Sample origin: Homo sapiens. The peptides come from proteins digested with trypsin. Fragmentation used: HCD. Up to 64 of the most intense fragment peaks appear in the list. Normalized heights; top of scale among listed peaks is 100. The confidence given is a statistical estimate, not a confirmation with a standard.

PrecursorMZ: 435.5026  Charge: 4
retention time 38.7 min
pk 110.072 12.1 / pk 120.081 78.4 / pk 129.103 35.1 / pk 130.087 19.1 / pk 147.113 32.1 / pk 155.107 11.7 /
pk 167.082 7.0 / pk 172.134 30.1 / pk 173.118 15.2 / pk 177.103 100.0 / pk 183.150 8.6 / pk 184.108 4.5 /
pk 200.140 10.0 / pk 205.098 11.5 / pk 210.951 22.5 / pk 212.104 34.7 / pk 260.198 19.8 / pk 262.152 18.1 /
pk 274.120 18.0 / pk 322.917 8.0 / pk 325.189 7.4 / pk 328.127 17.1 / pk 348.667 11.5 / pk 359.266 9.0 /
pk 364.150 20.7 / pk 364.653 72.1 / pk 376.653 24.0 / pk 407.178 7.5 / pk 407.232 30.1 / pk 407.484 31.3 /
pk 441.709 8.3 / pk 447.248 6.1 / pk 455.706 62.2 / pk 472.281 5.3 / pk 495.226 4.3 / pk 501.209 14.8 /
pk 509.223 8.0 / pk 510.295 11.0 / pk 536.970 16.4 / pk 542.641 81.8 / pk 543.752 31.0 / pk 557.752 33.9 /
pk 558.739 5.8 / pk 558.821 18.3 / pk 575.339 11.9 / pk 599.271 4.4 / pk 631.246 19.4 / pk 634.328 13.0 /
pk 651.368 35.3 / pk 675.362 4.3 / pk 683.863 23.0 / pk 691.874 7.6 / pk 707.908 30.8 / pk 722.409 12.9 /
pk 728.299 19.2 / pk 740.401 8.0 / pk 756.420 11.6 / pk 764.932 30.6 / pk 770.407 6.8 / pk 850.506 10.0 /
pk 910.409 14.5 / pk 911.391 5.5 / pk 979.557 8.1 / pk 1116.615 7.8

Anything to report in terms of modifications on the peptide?
Negative.

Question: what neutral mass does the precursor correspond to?
(m/z − 1.00728) × 4 = 1737.981 Da.

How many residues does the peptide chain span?
Number of residues: 15.

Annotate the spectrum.
147.113 = y1 +K, 260.198 = y2 +L, 359.266 = y3 +V, 575.339 = y5 +SE, 722.409 = y6 +F, 850.506 = y7 +K, 979.557 = y8 +E, 1116.615 = y9 +H, 651.368 = y11(2+) +GK, 707.908 = y12(2+) +L, 472.281 = y12(3+), 764.932 = y13(2+) +N, 510.295 = y13(3+), 542.641 = y14(3+) +P, 407.232 = y14(4+), 325.189 = b3 +LPN, 740.401 = b13(2+), 129.103 = y1-18, 130.087 = y1-17, 756.420 = y13-17(2+), 183.150 = a2, 364.150 = internal FSE, 110.072 = Imm-H, 120.081 = Imm-F, 407.484 = y14(4+) 13C

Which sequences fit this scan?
{"LPNLGKHEKFSEVLK": "99%"}